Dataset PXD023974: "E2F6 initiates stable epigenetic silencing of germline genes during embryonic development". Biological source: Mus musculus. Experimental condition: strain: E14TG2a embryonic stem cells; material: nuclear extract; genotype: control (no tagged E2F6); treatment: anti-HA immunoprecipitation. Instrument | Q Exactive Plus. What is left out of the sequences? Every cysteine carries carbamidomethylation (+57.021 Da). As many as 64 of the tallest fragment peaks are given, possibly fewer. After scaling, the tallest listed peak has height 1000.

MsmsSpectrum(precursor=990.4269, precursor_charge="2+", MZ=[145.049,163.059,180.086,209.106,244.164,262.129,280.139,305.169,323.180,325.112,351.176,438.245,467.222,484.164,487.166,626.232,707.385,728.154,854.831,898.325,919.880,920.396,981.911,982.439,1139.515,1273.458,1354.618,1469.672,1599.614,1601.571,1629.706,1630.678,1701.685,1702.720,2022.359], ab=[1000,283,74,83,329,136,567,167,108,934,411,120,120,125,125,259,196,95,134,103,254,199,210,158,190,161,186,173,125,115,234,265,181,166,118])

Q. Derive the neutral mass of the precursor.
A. A neutral mass of 1978.839 Da follows from (m/z − 1.00728) × 2.

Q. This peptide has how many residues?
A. It has 19 residues.

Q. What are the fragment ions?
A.
| m/z | ion |
|---|---|
| 244.164 | y2 |
| 438.245 | y4 |
| 707.385 | y7 |
| 1139.515 | y11 |
| 1354.618 | y13 |
| 280.139 | b3 |
| 351.176 | b4 |
| 626.232 | b6 |
| 898.325 | b9 |
| 1273.458 | b12 |
| 1599.614 | b16 |
| 262.129 | b3-H2O |
| 323.180 | a4 |
| 981.911 | p-NH3(2+) |
| 209.106 | AH internal |
| 484.164 | HACD internal |

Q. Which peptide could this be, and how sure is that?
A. AAHACDSQGTNCPTAGHPK (prob. 99%)

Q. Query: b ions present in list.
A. b3, b4, b6, b9, b12 and b16.

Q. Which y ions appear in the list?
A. y2, y4, y7, y11 and y13.